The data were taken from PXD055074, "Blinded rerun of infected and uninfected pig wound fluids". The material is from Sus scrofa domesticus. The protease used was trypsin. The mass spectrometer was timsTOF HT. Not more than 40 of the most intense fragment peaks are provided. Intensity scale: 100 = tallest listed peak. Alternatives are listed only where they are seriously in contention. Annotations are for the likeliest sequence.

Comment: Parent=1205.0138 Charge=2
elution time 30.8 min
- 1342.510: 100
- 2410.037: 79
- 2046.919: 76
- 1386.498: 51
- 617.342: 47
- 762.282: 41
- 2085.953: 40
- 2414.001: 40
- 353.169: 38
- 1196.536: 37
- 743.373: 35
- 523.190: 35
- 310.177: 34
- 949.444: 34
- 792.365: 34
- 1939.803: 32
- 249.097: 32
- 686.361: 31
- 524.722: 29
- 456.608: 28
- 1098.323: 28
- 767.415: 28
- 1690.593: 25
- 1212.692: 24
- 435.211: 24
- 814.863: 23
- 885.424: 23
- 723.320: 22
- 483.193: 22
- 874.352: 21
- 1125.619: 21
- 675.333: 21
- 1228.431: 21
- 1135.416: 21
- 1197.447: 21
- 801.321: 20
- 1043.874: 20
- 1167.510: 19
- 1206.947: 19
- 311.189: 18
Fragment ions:
m/z 743.37: b6
m/z 762.28: y8
Possible sequences:
#1 DNLTLWTSDTQGDEAEAGEGGEN: weak, 60%
Neutral mass: 2408.013 Da